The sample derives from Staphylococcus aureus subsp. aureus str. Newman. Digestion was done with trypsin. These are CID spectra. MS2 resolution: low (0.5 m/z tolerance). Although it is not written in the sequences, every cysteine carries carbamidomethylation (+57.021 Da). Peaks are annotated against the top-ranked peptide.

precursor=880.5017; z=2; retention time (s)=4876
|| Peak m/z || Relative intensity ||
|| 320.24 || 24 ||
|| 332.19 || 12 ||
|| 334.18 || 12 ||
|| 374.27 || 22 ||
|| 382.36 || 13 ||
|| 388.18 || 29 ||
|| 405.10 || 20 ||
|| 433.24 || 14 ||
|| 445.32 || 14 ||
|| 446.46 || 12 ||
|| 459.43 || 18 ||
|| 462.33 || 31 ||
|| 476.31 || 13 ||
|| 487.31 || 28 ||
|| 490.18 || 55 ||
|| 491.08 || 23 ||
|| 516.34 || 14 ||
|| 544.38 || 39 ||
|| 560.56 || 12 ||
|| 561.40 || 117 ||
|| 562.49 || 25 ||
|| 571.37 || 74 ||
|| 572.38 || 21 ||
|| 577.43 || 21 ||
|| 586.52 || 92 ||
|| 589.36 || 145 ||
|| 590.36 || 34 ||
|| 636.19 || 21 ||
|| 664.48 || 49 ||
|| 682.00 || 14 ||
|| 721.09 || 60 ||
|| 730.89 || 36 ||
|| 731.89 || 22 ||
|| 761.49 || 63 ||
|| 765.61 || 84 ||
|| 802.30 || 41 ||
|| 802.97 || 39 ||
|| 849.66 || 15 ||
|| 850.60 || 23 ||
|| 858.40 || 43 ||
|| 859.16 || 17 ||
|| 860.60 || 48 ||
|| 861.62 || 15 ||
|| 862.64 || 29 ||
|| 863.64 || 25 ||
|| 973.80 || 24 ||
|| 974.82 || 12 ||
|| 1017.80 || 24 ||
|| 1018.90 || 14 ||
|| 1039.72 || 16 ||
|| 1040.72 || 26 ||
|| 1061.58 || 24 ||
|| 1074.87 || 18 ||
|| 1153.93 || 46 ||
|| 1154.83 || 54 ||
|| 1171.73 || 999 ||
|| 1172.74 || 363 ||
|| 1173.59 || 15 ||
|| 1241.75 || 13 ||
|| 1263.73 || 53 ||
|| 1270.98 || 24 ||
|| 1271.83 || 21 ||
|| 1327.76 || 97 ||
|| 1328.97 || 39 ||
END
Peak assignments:
  761.49 y7
  860.60 y8 +V
  487.31 y9++ +L
  1171.73 y11 +PT
  586.52 y11++
  1327.76 y13 +GV
  664.48 y13++
  721.09 y14++ +L
  320.24 b3 +GVY
  433.24 b4 +L
  490.18 b5 +G
  589.36 b6 +V
  1241.75 b12
  571.37 b6-H2O
  462.33 a5
  561.40 a6
  491.08 b5 isotope
  590.36 b6 isotope
  861.62 y8 isotope
  1172.74 y11 isotope
Peptide call: GVYLGVPTLVNQHGAVK[Label:13C(6)15N(2)] (high)
Monoisotopic mass: 1758.9872 Da; Error: +0.9 ppm; Cleavages seen: 8 of 16; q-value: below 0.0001; Measured neutral mass: 1758.989 Da; Stretches of unproven order: G1-Y3, P7-T8, N11-Q12, H13-K17